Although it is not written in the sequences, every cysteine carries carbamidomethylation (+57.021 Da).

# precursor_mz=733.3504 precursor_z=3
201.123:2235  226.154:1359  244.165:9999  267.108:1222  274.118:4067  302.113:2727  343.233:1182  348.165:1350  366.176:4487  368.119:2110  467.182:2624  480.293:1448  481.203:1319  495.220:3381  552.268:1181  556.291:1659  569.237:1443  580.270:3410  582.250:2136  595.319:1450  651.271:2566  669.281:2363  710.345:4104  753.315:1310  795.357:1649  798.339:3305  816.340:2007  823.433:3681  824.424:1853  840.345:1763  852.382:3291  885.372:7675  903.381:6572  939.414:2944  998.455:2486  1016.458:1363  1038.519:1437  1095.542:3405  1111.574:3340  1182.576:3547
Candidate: DLHESSFSLSGSQIDDHVPK
Probability correct: 0.99
Molecular formula: C94H144N26O35
Monoisotopic mass: 2197.0287 Da
Precursor error: +0.3 ppm
Share of listed intensity explained: 68%
Bonds covered: 14 of 19
Species: Mus musculus
Observed mass: 2197.029 Da
Ions assigned: a2 at 201.123; y2-H2O at 226.154; y2 at 244.165; int HE at 267.108; y3 at 343.233; b3-H2O at 348.165; b3 at 366.176; int DDH at 368.119; y4 at 480.293; int IDDH at 481.203; b4 at 495.220; b5 at 582.250; y5 at 595.319; b6-H2O at 651.271; b6 at 669.281; y6 at 710.345; b7-H2O at 798.339; y7 at 823.433; b8-H2O at 885.372; b8 at 903.381; b9-H2O at 998.455; b9 at 1016.458; y9 at 1038.519; y10 at 1095.542; y11 at 1182.576

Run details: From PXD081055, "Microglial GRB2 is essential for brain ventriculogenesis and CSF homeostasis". The sample was taken from Mus musculus. The sample: material: whole brain; genotype: microglia-specific Grb2 knockout (Cx3cr1-Cre Grb2 fl/fl); health: hydrocephalus. Protease for the digest: trypsin. Fragmentation was carried out by HCD, with Q Exactive Plus as the instrument.